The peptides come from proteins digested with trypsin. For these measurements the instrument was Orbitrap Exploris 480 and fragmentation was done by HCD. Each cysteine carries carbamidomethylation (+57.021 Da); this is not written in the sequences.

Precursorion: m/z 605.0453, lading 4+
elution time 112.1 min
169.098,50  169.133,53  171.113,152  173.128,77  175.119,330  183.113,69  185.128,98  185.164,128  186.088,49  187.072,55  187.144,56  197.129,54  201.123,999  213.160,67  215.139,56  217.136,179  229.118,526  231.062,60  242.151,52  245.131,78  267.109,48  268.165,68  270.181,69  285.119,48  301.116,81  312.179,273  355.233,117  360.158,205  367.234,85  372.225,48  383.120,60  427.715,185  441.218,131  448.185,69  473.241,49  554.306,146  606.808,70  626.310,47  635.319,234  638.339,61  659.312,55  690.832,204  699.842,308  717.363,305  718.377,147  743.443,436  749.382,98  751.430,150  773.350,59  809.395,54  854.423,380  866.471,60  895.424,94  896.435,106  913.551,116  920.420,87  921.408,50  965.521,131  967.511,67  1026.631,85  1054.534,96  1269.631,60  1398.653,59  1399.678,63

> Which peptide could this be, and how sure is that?
DLMLDANFVEGGTSIHYLEHR - confident, 99%

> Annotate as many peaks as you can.
a2	201.123
b2	229.118
y6	854.423
y1	175.119
y12 2+	699.842
y5	717.363
y2	312.179
y11 2+	635.319
b3	360.158
y12-H2O 2+	690.832
y6 2+	427.715
internal LM-CO	217.136
y4	554.306
y3	441.218
y13 2+	749.382
y8	1054.534
b8	920.420
internal DAN	301.116
internal LM	245.131
y10 2+	606.808
internal DANF	448.185
y7	967.511
y11	1269.631
b7	773.350
b6	659.312
internal DA	187.072
internal AN	186.088
b4	473.241
internal EH	267.109
y11-H2O 2+	626.310

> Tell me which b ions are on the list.
b2, b3, b4, b6, b7 and b8.

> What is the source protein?
Biotin carboxylase (accC, Q1LIT9), residues 445 to 465.

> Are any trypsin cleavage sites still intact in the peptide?
The peptide contains none.